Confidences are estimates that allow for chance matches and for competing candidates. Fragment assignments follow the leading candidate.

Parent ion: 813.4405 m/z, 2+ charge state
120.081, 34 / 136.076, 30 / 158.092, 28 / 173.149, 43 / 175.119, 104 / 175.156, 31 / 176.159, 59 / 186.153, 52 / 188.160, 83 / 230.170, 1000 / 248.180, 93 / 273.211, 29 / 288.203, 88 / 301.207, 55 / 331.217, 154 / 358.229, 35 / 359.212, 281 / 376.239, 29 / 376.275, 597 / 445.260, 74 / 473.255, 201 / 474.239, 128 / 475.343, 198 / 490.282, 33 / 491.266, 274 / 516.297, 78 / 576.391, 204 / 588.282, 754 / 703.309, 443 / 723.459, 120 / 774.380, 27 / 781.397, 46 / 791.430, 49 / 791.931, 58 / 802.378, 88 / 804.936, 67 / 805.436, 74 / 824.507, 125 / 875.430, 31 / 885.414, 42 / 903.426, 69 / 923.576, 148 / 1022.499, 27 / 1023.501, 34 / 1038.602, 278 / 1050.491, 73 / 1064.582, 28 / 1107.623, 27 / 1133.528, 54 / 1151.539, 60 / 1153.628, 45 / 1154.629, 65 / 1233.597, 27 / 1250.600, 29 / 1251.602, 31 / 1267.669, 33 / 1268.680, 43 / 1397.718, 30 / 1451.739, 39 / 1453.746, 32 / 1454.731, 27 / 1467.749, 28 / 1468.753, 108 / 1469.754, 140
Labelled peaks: 120.081 is F immonium | 230.170 is intact tag | 331.217 is a1 | 359.212 is b1 | 376.275 is y1 | 445.260 is a2 | 473.255 is b2 | 475.343 is y2 | 576.391 is y3 | 588.282 is b3 | 703.309 is b4 | 723.459 is y4 | 774.380 is a5 | 802.378 is b5 | 804.936 is precursor-NH3^2 | 805.436 is precursor-NH3^2 isotope | 824.507 is y5 | 875.430 is a6 | 885.414 is b6-H2O | 903.426 is b6 | 923.576 is y6 | 1022.499 is a7 | 1023.501 is a7 isotope | 1038.602 is y7 | 1050.491 is b7 | 1133.528 is b8-H2O | 1151.539 is b8 | 1153.628 is y8 | 1250.600 is b9 | 1251.602 is b9 isotope | 1267.669 is y9 | 1268.680 is y9 isotope
Interpretation: (+229.16)-ENDDVTFTVK(+229.16) [99%]
Molecular formula: C66[13C]8H118N14[15N]2O24 | Precursor mass error: -3.0 ppm | Share of listed intensity explained: 73% | Backbone bonds with an ion: 9 of 9 | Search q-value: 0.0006 | Observed mass: 1624.866 Da

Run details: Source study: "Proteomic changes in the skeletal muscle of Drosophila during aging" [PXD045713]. The sample comes from Drosophila melanogaster. Conditions of this sample: run type: fraction series; strain: w1118; material: thorax (skeletal muscle), male; mixed conditions: age 1 week and 8 weeks; fraction: 7. Digestion of the proteins employed trypsin. MS/MS on Orbitrap Fusion, fragmentation by HCD.